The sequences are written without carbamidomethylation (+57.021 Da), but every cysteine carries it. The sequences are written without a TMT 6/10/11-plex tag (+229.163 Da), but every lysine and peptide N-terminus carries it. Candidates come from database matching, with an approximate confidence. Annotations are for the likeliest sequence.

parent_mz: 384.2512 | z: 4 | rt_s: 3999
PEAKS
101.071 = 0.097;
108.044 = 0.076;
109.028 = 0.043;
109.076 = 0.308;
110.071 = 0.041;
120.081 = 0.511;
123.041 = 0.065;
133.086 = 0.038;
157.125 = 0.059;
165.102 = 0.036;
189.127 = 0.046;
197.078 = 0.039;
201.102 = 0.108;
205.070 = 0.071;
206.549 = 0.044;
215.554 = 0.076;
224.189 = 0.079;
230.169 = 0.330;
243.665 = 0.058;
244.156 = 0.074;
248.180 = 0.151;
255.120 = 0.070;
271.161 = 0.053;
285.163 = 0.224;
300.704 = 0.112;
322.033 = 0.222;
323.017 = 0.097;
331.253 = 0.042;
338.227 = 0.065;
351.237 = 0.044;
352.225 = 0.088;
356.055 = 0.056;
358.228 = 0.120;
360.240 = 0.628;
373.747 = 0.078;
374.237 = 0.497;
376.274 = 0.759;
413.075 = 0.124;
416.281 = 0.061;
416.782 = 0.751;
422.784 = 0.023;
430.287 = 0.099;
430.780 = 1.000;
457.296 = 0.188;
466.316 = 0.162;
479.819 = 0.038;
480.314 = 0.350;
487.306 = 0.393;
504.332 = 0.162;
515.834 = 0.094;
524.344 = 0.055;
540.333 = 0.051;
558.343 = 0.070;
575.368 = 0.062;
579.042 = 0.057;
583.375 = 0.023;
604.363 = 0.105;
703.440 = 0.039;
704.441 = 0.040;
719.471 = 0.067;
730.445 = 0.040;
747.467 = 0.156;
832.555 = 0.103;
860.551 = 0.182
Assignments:
376.274 y1
504.332 y2
575.368 y3
300.704 b3++
747.467 b4
374.237 b4++
860.551 b5
430.780 b5++
480.314 b6++
515.834 b7++
487.306 y2-NH3
244.156 y2-NH3++
558.343 y3-NH3
583.375 b3-NH3
730.445 b4-NH3
719.471 a4
832.555 a5
101.071 Imm-Q
120.081 Imm-F
230.169 whole tag
Top hit: RLTFLVAQK (99%)
PTMs: only the fixed ones | Elemental formula: C66[13C]8H126N16[15N]2O16 | Theoretical neutral mass: 1532.9808 Da | Precursor mass error: -3.3 ppm | Matched intensity: 51% | Cleavages seen: 6 of 8 | Protein: Acetyl-CoA carboxylase 1 (Acaca, Q5SWU9) | Measured neutral mass: 1532.976 Da

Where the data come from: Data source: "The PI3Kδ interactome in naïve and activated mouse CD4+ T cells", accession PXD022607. This one is from Mus musculus. Conditions of this sample: material: CD4+ T cell blasts; extract: streptavidin affinity purification; mixed: p110δ-AviTag vs control pull-down, unstimulated vs TCR-stimulated. The protease used was trypsin. These are HCD spectra acquired on Q Exactive Plus.